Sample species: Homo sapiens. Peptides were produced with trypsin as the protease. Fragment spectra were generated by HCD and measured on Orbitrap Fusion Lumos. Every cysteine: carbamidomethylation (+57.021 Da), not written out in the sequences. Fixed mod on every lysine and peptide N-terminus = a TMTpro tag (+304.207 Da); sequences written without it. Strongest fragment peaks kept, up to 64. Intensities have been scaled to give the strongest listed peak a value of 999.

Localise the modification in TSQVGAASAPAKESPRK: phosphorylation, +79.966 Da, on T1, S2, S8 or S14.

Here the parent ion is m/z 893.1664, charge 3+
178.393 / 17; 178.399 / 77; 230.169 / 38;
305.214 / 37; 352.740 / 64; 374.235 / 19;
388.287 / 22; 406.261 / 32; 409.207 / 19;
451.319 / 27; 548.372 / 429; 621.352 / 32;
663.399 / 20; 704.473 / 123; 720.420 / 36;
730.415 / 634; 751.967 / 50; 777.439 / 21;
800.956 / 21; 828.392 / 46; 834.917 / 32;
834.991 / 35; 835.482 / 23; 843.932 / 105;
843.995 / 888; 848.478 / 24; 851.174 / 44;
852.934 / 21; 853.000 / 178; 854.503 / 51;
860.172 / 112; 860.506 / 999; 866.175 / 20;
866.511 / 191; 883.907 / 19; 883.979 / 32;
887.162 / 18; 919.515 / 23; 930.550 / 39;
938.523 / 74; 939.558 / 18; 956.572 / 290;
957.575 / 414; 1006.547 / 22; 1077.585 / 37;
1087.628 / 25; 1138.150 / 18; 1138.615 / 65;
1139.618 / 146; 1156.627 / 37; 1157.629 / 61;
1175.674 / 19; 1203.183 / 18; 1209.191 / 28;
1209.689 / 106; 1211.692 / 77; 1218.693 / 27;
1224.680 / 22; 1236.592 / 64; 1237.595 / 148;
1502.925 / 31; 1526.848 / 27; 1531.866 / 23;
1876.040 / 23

What is seen for y8++ at 800.956, b8 at 1006.547 and b9 at 1077.585 fits S14 and does not fit S8. Placement on S14 fits b3 at 621.352, b4 at 720.420 and b9 at 1077.585; placement on S2 does not. Compatible with b1 at 406.261, b4 at 720.420 and b9 at 1077.585: S14. Not compatible: T1. It sits on S14: TSQVGAASAPAKES[Phospho]PRK.

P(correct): 99%
Fragment ions: 305.214 = tag ion, 352.740 = y3++, 406.261 = b1, 451.319 = y1, 621.352 = b3, 704.473 = y3, 720.420 = b4, 751.967 = y8-H3PO4++, 777.439 = b5, 800.956 = y8++, 848.478 = b6, 860.506 = precursor-H3PO4+++, 887.162 = precursor-H2O+++, 919.515 = b7, 930.550 = y13-H3PO4++, 938.523 = b14-H3PO4++, 1006.547 = b8, 1077.585 = b9, 1087.628 = y16-H3PO4++, 1156.627 = b10-H2O, 1502.925 = y8-H3PO4, 1876.040 = b14-H3PO4